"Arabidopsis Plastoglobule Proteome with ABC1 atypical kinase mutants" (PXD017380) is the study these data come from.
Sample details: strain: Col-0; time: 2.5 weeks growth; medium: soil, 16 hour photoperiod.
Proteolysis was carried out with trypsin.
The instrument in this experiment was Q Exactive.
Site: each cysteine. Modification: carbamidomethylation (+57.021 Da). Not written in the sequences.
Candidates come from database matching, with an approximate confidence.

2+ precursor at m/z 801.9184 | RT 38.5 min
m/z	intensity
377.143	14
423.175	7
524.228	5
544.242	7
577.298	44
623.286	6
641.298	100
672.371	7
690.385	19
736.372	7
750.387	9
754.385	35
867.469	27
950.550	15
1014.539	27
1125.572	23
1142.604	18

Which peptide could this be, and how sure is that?
LVTM(+15.99)QFLLPSM(+15.99)YK, high

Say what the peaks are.
ion	m/z
internal M(+15.99)QF	423.175
y4	544.242
y5-CH4SO	577.298
y5-H2O	623.286
y5	641.298
b6-CH4SO	672.371
y6-CH4SO	690.385
b6	736.372
y6	754.385
y7	867.469
y8	1014.539
y9-NH3	1125.572
y9	1142.604

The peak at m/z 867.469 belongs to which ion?
The identity of the m/z 867.469 peak is y7: the last 7 residues (LLPSMYK), charge 1+.